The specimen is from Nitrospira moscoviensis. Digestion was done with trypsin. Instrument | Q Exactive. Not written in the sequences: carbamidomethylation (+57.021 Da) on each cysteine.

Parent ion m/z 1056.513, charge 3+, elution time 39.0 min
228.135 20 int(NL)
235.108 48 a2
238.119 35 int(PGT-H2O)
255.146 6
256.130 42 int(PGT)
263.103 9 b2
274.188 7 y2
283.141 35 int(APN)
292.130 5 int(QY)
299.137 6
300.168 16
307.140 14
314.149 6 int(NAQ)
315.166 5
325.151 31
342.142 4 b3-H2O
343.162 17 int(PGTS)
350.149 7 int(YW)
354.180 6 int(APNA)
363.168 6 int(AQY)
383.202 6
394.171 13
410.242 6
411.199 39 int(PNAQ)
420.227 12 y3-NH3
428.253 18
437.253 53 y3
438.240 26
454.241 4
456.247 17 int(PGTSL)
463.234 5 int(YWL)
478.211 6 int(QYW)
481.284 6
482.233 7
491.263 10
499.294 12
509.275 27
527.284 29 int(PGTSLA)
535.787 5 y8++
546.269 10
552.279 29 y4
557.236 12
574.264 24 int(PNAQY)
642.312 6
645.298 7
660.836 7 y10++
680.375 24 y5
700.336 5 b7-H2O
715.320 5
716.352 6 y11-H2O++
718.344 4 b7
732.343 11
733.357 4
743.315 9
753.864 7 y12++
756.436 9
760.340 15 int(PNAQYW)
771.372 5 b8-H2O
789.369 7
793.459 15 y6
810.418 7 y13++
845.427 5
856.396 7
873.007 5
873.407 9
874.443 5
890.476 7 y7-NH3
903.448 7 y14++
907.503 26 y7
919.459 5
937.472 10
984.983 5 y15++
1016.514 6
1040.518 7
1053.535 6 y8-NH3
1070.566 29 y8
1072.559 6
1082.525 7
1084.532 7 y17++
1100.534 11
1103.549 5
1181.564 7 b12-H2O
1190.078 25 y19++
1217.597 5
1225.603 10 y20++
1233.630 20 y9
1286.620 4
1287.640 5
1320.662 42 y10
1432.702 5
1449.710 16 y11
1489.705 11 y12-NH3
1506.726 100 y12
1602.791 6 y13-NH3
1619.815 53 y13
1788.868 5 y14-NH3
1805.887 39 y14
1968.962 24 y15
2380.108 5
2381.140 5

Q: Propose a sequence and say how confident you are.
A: DFPGTSLAPNAQYWLGESYYNLKDYVR (99%)

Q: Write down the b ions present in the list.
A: b2 and b7.

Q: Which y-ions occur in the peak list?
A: y2, y3, y4, y5, y6, y7, y8, y9, y10, y11, y12, y13, y14, y15, y17, y19 and y20.